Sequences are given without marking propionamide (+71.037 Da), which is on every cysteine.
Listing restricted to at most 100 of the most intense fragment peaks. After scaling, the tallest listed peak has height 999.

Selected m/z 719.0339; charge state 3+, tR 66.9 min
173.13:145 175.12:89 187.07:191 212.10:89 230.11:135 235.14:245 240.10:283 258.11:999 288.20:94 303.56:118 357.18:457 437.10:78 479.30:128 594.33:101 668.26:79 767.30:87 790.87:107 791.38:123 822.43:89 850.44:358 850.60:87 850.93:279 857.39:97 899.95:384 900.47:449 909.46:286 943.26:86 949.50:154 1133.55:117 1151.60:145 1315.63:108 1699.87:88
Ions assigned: 187.07 b2; 230.11 a3; 240.10 b3-H2O; 258.11 b3; 357.18 b4; 479.30 y4; 594.33 y5; 822.43 y7; 909.46 y8; 949.50 y17++; 1133.55 b11; 1151.60 y10; 1699.87 y15
Putative IDs:
  [Formyl]-GTAVVSGEFKEISLDDFKGK (0.85)
Elemental formula: C96H151N23O33
Calculated monoisotopic mass: 2154.0845 Da
Explained intensity: 51%
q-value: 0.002
Protein: Thioredoxin-dependent peroxide reductase, mitochondrial (PRDX3, P35705)
Protein positions: 75-94

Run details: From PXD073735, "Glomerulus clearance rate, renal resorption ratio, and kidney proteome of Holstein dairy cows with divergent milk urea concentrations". The sample under study is from Bos taurus. Sample conditions: strain: German Holstein; material: kidney cortex and medulla; medium: total mixed ration, 15% crude protein. Digested with trypsin. Note that the instrument was Q Exactive HF.